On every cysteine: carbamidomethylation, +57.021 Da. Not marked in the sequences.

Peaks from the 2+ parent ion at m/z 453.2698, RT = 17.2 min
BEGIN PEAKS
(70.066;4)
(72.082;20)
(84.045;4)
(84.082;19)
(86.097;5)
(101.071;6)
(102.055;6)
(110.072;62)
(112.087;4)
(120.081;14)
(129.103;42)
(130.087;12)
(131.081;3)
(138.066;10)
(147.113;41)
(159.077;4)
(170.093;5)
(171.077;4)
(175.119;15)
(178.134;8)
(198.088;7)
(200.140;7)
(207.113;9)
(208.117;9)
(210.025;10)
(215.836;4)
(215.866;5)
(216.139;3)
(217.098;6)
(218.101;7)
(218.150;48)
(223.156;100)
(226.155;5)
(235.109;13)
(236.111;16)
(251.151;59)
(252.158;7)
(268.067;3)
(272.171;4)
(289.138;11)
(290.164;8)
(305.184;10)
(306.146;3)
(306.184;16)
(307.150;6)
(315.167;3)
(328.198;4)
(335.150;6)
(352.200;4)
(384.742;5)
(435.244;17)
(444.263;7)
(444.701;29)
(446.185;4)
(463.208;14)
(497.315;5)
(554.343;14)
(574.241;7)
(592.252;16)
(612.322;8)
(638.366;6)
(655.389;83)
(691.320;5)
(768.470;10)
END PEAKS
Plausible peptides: {"HITGPKPR": "99%"}
Modifications: none | Chemical formula: C40H68N14O10 | Precursor mass error: +0.8 ppm | Explained intensity: 46% | Cleavages seen: 6 of 7 | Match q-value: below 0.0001 | From protein: 50S ribosomal protein L35 (Esi_0208_0001, D7FQT0) | Precursor neutral mass: 904.525 Da | Residues whose order the peaks leave open: P5-K6
Matched peaks: {"immonium P": 70.066, "immonium K-NH3": 84.082, "immonium L/I": 86.097, "immonium H": 110.072, "immonium R-NH3": 112.087, "int. TG-CO": 131.081, "int. TG": 159.077, "y1": 175.119, "a2": 223.156, "int. PK": 226.155, "b2": 251.151, "y2": 272.171, "y6 2+": 328.198, "b3": 352.200, "y7 2+": 384.742, "precursor-H2O 2+": 444.263, "y4": 497.315, "y5": 554.343, "y6-NH3": 638.366, "y6": 655.389, "y7": 768.470}

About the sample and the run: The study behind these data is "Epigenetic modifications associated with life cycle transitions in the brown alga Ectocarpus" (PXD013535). Source organism: Ectocarpus siliculosus. Sample details: strain: Ec32; material: histones from isolated nuclei; extract: acid-extracted histones, SDS-PAGE gel band, protease digest. Protease: trypsin. Instrument used: Q Exactive HF-X. Fragmentation used: HCD.